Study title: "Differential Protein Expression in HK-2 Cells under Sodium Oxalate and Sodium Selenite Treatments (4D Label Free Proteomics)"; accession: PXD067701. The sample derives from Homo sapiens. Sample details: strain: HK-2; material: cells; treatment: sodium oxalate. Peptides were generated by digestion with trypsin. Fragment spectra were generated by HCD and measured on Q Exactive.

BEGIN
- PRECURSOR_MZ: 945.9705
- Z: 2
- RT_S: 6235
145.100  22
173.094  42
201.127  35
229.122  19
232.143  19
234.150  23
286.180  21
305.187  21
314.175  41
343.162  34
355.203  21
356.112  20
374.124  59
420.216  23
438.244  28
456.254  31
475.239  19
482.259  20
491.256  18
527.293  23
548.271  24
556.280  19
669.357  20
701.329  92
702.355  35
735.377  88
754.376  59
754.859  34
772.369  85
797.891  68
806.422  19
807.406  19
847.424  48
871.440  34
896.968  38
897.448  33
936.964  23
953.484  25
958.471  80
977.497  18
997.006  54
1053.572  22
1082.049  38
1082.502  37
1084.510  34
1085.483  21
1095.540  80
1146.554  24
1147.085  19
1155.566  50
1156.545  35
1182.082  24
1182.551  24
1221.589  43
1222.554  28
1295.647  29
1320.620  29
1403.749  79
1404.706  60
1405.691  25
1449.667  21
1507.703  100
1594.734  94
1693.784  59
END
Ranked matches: unknown